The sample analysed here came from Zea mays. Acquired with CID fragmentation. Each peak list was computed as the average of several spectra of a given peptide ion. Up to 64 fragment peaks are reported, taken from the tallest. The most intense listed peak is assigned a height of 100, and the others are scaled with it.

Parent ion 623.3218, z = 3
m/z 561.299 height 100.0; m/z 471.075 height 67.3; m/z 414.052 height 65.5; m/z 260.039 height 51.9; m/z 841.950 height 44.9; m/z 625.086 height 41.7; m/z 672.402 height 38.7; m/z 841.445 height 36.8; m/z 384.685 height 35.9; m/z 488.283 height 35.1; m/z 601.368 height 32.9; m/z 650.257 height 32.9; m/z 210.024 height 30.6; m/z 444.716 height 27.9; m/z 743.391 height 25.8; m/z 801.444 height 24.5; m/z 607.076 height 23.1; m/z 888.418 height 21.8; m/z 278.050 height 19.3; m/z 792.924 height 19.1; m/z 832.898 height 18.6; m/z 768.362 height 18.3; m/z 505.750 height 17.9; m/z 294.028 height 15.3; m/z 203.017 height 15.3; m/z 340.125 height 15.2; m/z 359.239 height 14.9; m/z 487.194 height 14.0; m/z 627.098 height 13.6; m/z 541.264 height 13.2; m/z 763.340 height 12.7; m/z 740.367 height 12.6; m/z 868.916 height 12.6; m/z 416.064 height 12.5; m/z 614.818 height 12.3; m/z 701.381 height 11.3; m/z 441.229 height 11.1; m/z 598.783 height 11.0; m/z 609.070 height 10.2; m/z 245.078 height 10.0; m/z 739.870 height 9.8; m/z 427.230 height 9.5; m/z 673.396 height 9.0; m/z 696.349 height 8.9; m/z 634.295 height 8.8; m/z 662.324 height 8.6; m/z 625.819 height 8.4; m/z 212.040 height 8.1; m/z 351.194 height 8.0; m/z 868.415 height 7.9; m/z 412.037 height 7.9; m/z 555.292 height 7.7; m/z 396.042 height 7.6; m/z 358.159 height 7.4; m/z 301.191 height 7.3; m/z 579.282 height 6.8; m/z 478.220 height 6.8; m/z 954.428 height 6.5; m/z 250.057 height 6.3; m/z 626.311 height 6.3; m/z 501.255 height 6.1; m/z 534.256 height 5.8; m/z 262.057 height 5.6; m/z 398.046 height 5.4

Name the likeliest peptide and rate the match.
DAPVGRENDLEAIELAR
Estimated confidence: very strong, 99%
Alternative assignments: nothing close

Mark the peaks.
561.299 [y15+++], 841.950 [y15++ isotope], 672.402 [y6], 841.445 [y15++], 488.283 [y4], 601.368 [y5], 743.391 [y13++], 801.444 [y7], 792.924 [y14++], 359.239 [y3], 598.783 [b11++], 673.396 [y6 isotope], 634.295 [b12++], 358.159 [internal DLE], 301.191 [y5++], 579.282 [b6-NH3], 954.428 [b9], 534.256 [b10++]